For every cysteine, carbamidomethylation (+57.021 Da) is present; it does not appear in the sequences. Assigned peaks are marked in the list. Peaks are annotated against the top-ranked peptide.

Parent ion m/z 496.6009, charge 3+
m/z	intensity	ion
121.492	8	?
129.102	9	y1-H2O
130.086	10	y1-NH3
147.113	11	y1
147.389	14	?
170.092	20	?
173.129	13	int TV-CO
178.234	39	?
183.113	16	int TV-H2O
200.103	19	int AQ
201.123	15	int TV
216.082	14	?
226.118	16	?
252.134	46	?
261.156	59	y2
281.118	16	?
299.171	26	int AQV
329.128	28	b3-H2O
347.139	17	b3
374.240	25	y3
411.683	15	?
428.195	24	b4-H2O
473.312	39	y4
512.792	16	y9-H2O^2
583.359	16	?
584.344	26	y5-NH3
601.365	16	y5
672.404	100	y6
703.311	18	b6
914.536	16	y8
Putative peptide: NMTVQEIAQVLNK
Assignment confidence: secure, 99%
Monoisotopic mass: 1486.7814 Da
Mass error: -0.3 ppm
Explained intensity: 71%
Cleavages seen: 9 of 12
Protein: Translation initiation factor IF-2, mitochondrial (LOC113492461, A0A7E5VBP5)
Taxon: Trichoplusia ni
Neutral mass: 1486.781 Da
Stretches of unproven order: N1-T3, V4-Q5

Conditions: Organisms in this study: Spodoptera frugiperda and Trichoplusia ni. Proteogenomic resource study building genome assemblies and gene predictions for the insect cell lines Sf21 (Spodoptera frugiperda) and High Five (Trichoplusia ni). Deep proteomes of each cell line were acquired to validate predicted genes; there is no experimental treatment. The sample: strain: High Five; material: cells; extract: tryptic peptides, high pH reversed-phase prefractionated; method: MaxQuant Andromeda peak list, HCD FTMS. The sample was digested using trypsin. Fragment m/z values are singly charged equivalents where a charge could be assigned, and as recorded otherwise.